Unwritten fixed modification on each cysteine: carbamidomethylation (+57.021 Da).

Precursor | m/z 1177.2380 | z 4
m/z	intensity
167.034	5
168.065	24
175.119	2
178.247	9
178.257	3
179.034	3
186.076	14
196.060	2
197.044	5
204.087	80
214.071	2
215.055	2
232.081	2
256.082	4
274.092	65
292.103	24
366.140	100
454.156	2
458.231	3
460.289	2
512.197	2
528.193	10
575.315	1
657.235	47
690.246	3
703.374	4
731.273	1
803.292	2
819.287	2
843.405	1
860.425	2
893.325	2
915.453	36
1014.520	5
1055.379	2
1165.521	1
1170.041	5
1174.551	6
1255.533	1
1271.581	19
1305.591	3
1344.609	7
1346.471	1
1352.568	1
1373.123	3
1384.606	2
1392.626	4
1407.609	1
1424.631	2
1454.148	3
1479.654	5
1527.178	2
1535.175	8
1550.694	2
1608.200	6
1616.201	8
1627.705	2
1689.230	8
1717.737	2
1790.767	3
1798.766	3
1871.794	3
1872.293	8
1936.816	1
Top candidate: GLTFQQNASSMCVPDQDTAIR, glycosylated (about 2367 Da of glycan, composition uncertain)
Posterior probability: 90%
Measured neutral mass: 4704.923 Da
Assigned peaks: y(1) at 175.119 | y(4) at 460.289 | y(5) at 575.315 | y(6) at 703.374 | y(8) at 915.453 | y(8)(2+) at 458.231 | y(9) at 1014.520 | y(10) at 1174.551 | y(11) at 1305.591 | y(12) at 1392.626 | y(13) at 1479.654 | y(14) at 1550.694 | b(8) at 860.425 | b(11) at 1165.521 | b(13) at 1424.631 | b(8)-NH3 at 843.405 | b(13)-NH3 at 1407.609 | oxonium HexNAc-2H2O at 168.065 | oxonium HexNAc-H2O at 186.076 | oxonium HexNAc at 204.087 | oxonium NeuAc-H2O at 274.092 | oxonium NeuAc at 292.103 | oxonium HexHexNAc at 366.140 | oxonium Hex2HexNAc at 528.193 | oxonium HexHexNAcNeuAc at 657.235 | Y0(2+) at 1170.041 | Y1(2+) at 1271.581 | Y2(2+) at 1373.123 | Y3(2+) at 1454.148 | Y4(2+) at 1535.175 | Y5(2+) at 1616.201

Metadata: Material from Homo sapiens was analysed. Sample conditions: run type: pooled QC. Cleavage enzyme: trypsin. Instrument: Orbitrap Fusion Lumos (fragmentation by HCD).